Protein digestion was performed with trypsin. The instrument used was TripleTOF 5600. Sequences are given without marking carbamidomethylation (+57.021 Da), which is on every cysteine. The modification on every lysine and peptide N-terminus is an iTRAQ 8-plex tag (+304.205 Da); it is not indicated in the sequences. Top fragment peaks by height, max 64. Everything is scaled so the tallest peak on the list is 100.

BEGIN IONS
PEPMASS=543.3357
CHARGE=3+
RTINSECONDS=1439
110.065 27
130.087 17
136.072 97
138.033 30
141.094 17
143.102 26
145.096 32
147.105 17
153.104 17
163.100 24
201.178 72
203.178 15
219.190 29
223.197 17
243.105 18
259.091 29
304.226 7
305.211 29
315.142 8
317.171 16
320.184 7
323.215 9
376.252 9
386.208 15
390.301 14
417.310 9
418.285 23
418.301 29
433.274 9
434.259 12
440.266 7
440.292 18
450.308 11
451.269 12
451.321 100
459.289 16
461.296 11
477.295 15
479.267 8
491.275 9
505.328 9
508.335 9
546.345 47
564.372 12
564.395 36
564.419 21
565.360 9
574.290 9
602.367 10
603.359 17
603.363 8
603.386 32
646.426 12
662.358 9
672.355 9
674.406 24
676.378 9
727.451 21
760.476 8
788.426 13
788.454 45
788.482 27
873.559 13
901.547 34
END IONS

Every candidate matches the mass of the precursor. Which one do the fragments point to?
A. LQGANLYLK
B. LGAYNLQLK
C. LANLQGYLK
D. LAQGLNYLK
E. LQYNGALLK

A, peptide LQGANLYLK. Matched b and y ions by option: 9 for A, 4 for B, 6 for C, 6 for D and 4 for E.

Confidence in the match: 0.99
Peak assignments: {"y1 +K": 451.321, "y2 +L": 564.395, "y3 +Y": 727.451, "b1 +L": 418.301, "b2 +Q": 546.345, "b3 +G": 603.386, "b4 +A": 674.406, "b5 +N": 788.454, "b6 +L": 901.547, "a1": 390.301, "cleaved tag": 305.211}